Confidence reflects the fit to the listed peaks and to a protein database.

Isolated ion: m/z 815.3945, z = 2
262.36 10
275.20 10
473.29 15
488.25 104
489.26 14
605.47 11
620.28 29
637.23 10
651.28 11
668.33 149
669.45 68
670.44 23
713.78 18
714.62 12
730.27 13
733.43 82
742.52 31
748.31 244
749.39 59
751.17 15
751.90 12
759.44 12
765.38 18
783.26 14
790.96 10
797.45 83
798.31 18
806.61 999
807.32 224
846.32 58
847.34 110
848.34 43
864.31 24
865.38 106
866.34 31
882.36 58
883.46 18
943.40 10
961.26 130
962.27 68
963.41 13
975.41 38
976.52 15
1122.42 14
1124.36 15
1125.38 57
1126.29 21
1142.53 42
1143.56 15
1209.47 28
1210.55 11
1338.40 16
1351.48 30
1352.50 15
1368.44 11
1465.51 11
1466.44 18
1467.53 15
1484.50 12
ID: QYESFKVPYPEDK (secure, 99%)
Modified residues: none | Formula: C76H108N16O24 | Precursor error: +1.4 ppm | Share of listed intensity explained: 72% | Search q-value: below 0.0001 | Source protein: ATP synthase subunit d, mitochondrial (BEMITA_LOCUS1298, A0A9N9ZY25) | Organism: Bemisia tabaci | Residues whose order the peaks leave open: Q1-E3, S4-F5, E11-K13
Ion assignments:
parent-18^2+	806.61
y6	748.31
parent-17^2+	807.32
y7	847.34
b7-17	865.38
y4	488.25
b12-18^2+	733.43
y6 M+1	749.39
b7	882.36
b9-17	1125.38
y7 M+1	848.34
b9	1142.53
y8	975.41
b7-17 M+1	866.34
b11-17	1351.48
b10^2+	620.28
y10	1209.47
b7-18	864.31
b9-17 M+1	1126.29
b7 M+1	883.46
y8 M+1	976.52
b11-17 M+1	1352.50
b9 M+1	1143.56
y4 M+1	489.26
b6	783.26
y5	651.28
y10 M+1	1210.55

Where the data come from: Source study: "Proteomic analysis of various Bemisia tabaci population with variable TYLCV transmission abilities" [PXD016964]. The sample was obtained from Bemisia tabaci. Experimental condition: material: whole adult insects; medium: cotton seedlings. The proteins underwent trypsin digestion. Acquired on LTQ Orbitrap Velos. Fragment tolerance: 0.5 m/z.